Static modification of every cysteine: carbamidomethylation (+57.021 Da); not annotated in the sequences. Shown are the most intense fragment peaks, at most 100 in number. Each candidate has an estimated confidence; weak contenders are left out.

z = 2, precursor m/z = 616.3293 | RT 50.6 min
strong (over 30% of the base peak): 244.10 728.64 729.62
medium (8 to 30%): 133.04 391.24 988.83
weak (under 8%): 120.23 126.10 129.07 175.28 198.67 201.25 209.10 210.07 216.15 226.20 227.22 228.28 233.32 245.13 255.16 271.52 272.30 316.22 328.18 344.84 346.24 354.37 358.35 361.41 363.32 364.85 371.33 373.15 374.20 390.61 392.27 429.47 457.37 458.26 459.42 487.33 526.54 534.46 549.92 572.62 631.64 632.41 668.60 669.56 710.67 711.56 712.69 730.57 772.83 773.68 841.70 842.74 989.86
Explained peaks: 272.30 y2 +PR, 534.46 y4 +YV, 631.64 y5 +P, 728.64 y6 +P, 364.85 y6 2+, 841.70 y7 +I, 988.83 y8 +F, 244.10 b2 +DQ, 391.24 b3 +F, 710.67 y6-H2O, 711.56 y6-NH3, 226.20 b2-H2O, 227.22 b2-NH3, 374.20 b3-NH3, 216.15 a2, 120.23 imm F, 392.27 b3 13C, 712.69 y6-NH3 13C, 729.62 y6 13C, 842.74 y7 13C, 989.86 y8 13C
Suggested sequence: DQFIPPYVPR
How sure: high
Runners-up: none
Mods: none
Calculated mass: 1230.6397 Da
Mass error: +3.5 ppm
Intensity explained: 78%
Cleavages seen: 6 of 9
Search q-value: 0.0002
Precursor neutral mass: 1230.644 Da

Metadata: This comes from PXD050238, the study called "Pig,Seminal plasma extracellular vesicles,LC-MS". Organism of origin: Sus scrofa domesticus. Extracellular vesicles isolated from seminal plasma by differential ultracentrifugation and 0.22 µm filtration; lysed in 8 M urea, reduced, alkylated, trypsin-digested by FASP; C18 nano-LC with 12-step separation on Orbitrap Fusion, data-dependent MS/MS. Conditions of this sample: strain: Yorkshire; material: seminal plasma extracellular vesicles; extract: ultracentrifugation-isolated vesicles, urea lysis, FASP trypsin digest. The peptides come from proteins digested with trypsin. Instrument: Orbitrap Fusion, HCD. Low-resolution MS/MS; allow 0.5 m/z on fragment masses.